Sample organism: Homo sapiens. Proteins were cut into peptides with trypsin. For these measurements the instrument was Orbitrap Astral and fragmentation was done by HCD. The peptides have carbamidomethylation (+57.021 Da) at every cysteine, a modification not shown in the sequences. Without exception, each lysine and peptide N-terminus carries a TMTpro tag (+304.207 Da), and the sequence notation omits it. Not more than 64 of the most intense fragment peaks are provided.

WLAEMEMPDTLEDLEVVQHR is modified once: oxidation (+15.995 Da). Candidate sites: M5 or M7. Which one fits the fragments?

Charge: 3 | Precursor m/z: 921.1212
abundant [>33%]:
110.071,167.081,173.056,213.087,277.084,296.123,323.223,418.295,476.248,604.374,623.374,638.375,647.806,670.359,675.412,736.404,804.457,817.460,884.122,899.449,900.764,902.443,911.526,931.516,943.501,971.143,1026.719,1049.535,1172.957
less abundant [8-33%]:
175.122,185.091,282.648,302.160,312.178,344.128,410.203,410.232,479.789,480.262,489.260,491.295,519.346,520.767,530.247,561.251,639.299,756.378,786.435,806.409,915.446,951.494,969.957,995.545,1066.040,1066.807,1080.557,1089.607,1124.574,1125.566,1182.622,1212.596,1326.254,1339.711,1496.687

The fragment evidence, b5 at 951.494 and b6 at 1080.557, agrees with M5 but not with M7. M5 bears the modification, and the peptide is WLAEM[+15.9949]EMPDTLEDLEVVQHR.

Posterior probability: 99%
Annotated peaks: {"110.07": "Imm-H", "175.12": "y1", "312.18": "y2", "344.13": "int. MPD", "489.26": "y8-H2O(2+)", "491.30": "b1", "604.37": "b2", "638.38": "y5", "675.41": "b3", "786.44": "b4-H2O", "804.46": "b4", "915.45": "precursor-NH3(3+)", "951.49": "b5", "995.55": "y8", "1080.56": "b6", "1124.57": "y9"}